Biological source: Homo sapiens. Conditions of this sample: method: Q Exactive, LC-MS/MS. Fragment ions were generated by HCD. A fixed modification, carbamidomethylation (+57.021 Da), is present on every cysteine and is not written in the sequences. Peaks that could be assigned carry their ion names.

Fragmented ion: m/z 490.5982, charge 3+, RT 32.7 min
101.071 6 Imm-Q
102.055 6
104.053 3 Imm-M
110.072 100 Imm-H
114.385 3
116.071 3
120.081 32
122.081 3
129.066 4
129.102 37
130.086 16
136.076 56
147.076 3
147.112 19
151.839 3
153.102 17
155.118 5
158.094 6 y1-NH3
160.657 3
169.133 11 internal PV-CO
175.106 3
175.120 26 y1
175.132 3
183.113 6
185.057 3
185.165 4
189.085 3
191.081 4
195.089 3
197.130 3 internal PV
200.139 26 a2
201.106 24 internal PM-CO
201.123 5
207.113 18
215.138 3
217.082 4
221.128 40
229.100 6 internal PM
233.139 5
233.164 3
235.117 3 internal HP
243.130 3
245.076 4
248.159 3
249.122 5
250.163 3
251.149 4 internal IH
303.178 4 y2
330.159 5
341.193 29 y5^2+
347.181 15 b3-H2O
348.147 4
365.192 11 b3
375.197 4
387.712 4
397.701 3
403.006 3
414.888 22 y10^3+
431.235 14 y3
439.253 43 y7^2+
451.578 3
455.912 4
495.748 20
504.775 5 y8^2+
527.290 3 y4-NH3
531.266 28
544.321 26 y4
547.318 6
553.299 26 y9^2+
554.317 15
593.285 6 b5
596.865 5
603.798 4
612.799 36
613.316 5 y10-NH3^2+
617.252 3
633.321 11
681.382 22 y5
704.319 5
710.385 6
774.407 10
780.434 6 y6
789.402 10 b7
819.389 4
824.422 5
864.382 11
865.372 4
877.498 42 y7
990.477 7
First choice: NIHPMPVHLQQR
Reliability: 99%
Modifications: none; Formula: C64H104N22O16S; Calculated mass: 1468.7721 Da; Bond coverage: 10 of 11; Protein match: GDH/6PGL endoplasmic bifunctional protein (H6PD, O95479); Residues: 650-661; Protein's organism: Homo sapiens